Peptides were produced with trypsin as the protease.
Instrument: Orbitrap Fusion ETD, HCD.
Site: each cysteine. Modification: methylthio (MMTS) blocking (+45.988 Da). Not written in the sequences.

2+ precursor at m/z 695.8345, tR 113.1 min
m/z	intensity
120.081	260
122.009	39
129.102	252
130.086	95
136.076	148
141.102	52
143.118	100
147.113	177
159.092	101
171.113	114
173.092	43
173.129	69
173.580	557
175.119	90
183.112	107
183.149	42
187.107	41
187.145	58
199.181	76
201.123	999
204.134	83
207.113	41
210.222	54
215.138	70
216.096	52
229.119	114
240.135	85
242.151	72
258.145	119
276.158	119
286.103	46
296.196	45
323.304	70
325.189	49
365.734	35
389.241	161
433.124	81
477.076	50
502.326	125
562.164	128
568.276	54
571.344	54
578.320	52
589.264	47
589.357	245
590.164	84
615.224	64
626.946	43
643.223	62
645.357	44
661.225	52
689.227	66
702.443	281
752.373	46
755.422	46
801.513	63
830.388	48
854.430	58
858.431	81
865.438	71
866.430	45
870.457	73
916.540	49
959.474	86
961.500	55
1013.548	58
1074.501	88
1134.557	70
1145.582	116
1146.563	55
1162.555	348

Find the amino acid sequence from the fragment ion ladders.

The precursor's neutral mass is 1389.654 Da, given m/z 695.8345 and charge 2+.

y series, read from the C-terminus, beginning at water plus a proton (19.018):
y1 147.113: +128.095 = K
y2 276.158: +129.045 = E
y3 389.241: +113.083 = L/I
y4 502.326: +113.085 = L/I
y5 589.357: +87.031 = S
y6 702.443: +113.086 = L/I
y7 801.513: +99.070 = V
y8 916.540: +115.027 = D
y9 1013.548: +97.008 = N(-17.03)
y10 1162.555: +149.007 = C(+45.99)
Step from the last y ion to MH+: 228.11 = a mass that would fit D + L/I, or E + V, or M + P

b-ion ladder, read starting at the N-terminus, from a single proton (1.007):
b2 229.119: +228.112 = a mass that would fit D + L/I, or E + V, or M + P
b 590.164: +361.045 = an unresolved gap
b 689.227: +99.063 = V

Reading, N- to C-terminus: [228.112]CN[-17.0265]DVLSLLEK (unresolved stretches are given as masses). L is written for L/I.

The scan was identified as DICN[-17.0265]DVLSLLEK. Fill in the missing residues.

The gap of 228.112 is DI, calculated 228.111.
Total: 1389.652 Da calculated, 1389.654 Da from the precursor.

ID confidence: probable, 90%
Assigned peaks:
201.123  a2
1162.555  y10
702.443  y6
129.102  y1-H2O
589.357  y5
147.113  y1
389.241  y3
562.164  a5
502.326  y4
258.145  y2-H2O
276.158  y2
229.119  b2
130.086  y1-NH3
590.164  b5
689.227  b6
801.513  y7
1013.548  y9
571.344  y5-H2O
916.540  y8